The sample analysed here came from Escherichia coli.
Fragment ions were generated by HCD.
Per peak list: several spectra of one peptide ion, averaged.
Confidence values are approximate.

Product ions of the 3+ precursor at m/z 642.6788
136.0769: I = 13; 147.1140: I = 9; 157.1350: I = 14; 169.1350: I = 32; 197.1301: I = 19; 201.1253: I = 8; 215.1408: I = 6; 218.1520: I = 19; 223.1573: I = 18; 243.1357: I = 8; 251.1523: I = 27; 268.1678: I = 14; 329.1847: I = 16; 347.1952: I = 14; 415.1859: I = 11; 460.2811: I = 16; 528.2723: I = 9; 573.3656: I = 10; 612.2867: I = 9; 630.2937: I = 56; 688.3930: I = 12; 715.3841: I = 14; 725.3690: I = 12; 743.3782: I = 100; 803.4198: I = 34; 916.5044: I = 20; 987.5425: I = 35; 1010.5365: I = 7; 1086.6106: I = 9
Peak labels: imm(Y) (136.08); y_1 (147.11); internal PV-28 (169.14); internal PV (197.13); y_2-17 (201.13); internal IT (215.14); y_2 (218.15); a_2 (223.16); internal IE (243.14); b_2 (251.15); internal PVA (268.17); y_3-18 (329.18); y_3 (347.20); internal AIDD (415.19); y_4 (460.28); y_5 (573.37); b_5-18 (612.29); b_5 (630.29); y_6 (688.39); a_6 (715.38); b_6-18 (725.37); b_6 (743.38); y_7 (803.42); y_8 (916.50); y_9 (987.54); b_9 (1010.54); y_10 (1086.61)
Best match: HITYDLPVAIDDIIEAK
Certainty: near certain
Could also be: nothing close
Elemental formula: C88H140N20O28 | Calculated mass: 1925.0146 Da | Intensity explained: 96% | Residues whose order the peaks leave open: H1-I2, T3-D5